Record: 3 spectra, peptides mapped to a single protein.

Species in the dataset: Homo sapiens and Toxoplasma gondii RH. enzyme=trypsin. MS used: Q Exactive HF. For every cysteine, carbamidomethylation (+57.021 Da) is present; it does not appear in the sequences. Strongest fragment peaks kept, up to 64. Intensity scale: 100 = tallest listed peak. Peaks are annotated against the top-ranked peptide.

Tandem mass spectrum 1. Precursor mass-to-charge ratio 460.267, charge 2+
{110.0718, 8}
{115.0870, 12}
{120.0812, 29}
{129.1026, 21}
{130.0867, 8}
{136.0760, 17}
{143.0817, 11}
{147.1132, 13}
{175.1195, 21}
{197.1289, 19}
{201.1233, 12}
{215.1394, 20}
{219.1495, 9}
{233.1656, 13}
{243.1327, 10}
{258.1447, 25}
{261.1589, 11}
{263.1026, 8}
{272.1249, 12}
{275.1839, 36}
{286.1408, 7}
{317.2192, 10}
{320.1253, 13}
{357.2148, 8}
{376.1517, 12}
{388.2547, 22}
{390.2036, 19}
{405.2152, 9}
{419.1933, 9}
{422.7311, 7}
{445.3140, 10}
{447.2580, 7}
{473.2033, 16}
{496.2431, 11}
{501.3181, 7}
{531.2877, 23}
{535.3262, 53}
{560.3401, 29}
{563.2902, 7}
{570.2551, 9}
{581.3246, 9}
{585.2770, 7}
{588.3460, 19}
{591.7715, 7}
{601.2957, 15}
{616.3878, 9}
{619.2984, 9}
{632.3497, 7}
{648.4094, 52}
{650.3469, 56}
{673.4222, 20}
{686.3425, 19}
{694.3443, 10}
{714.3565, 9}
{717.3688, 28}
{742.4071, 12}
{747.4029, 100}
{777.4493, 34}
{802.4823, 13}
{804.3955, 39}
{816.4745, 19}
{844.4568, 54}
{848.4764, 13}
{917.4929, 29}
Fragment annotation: 115.09 a2 | 120.08 immonium F | 129.10 y1-H2O | 130.09 y1-NH3 | 143.08 b2 | 147.11 y1 | 258.14 y2-NH3 | 272.12 b3 | 388.25 y3 | 390.20 internal EIF | 535.33 y4 | 648.41 y5 | 777.45 y6
Likeliest peptide: AAEIFLQK
ID confidence: 99%

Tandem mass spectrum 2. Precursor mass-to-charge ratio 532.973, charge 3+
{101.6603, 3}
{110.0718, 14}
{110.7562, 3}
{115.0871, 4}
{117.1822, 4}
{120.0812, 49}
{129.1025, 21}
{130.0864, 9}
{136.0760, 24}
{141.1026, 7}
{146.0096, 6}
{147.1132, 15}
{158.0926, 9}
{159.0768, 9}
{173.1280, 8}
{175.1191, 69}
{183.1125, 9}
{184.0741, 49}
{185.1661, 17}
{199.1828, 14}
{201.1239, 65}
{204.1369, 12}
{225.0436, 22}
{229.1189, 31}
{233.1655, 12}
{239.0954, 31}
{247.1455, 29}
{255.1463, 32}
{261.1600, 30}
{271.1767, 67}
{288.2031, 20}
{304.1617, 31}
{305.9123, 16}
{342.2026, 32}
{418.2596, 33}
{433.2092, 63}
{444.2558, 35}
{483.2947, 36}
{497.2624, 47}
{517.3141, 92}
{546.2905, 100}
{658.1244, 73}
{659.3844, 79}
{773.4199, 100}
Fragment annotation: 158.09 y1-NH3 | 175.12 y1 | 201.12 a2 | 229.12 b2 | 304.16 y2 | 342.20 b3 | 433.21 y3 | 483.29 internal LLQQ | 546.29 y4 | 659.38 y5 | 773.42 y6
Likeliest peptide: DLLLQQLNLLEER
ID confidence: 99%

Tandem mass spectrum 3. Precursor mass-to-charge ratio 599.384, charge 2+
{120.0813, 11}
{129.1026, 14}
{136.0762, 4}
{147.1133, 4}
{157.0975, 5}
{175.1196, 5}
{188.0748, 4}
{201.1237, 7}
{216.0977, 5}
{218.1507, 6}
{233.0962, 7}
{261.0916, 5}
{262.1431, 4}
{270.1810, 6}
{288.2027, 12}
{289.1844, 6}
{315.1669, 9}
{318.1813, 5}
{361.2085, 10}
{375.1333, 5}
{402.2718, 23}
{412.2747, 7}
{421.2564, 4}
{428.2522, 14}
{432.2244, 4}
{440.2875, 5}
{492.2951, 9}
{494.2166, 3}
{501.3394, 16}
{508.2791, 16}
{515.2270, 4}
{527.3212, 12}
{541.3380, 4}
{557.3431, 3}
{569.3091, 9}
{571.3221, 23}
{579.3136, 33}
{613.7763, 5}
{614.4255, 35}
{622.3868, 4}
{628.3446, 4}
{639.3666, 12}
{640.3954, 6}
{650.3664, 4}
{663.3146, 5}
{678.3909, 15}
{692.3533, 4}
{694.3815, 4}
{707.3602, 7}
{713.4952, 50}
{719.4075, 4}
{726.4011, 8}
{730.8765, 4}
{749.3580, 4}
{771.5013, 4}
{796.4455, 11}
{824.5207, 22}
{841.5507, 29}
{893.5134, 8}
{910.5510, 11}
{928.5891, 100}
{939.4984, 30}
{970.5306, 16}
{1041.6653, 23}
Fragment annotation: 129.10 a2 | 147.11 y1 | 157.10 b2 | 201.12 y2-NH3 | 216.10 internal SQ | 218.15 y2 | 270.18 b3 | 289.18 y3 | 315.17 internal SQV | 402.27 y4 | 428.25 internal VLSQ | 440.29 internal QVLV | 501.34 y5 | 614.43 y6 | 713.50 y7 | 824.52 y8-NH3 | 841.55 y8 | 928.59 y9 | 1041.67 y10
Likeliest peptide: GVLSQVLVLAAK
ID confidence: 99%

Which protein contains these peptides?
methionine--tRNA ligase (BN1205_083160, B9QDZ9, Toxoplasma gondii).

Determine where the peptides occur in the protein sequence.
DLLLQQLNLLEER (163-175), AAEIFLQK (778-785), GVLSQVLVLAAK (861-872).

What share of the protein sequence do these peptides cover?
33 of its 976 residues (3%).